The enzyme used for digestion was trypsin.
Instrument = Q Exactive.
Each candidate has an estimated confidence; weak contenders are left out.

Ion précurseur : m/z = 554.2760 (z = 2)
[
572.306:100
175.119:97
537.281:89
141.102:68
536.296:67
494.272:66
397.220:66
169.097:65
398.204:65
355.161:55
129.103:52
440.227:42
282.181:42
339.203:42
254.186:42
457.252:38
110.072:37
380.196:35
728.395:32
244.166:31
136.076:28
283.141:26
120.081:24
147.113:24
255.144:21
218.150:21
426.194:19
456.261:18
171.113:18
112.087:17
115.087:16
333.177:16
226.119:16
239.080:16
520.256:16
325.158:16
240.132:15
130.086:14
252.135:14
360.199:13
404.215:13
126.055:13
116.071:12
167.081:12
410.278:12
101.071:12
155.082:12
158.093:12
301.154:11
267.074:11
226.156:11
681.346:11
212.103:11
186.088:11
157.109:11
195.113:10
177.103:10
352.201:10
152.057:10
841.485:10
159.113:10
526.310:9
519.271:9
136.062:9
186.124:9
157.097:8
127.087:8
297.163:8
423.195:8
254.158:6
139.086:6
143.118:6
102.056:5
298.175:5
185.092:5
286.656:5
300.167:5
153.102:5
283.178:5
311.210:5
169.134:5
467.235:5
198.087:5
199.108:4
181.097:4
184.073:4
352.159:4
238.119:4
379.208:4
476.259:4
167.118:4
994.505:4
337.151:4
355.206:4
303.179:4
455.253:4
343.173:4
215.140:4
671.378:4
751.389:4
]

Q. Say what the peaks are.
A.
  147.11 y1 +K
  218.15 y2 +A
  333.18 y3 +D
  404.22 y4 +A
  572.31 y6 +PA
  286.66 y6++
  671.38 y7 +V
  728.40 y8 +G
  841.49 y9 +I
  267.07 b2 +S(+79.97)V
  129.10 y1-H2O
  130.09 y1-NH3
  169.10 b2-H3PO4
  282.18 b3-H3PO4
  339.20 b4-H3PO4
  239.08 a2
  355.16 internal-PAAD

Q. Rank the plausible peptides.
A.
- S(+79.97)VIGVPAADAK - almost certain, 99%

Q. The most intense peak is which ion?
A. m/z 572.306 is labelled y6, which refers to the last 6 residues (PAADAK), charge 1+.

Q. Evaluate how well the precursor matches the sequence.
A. Computed m/z 554.2759, giving +0.1 ppm error.

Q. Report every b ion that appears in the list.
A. b2.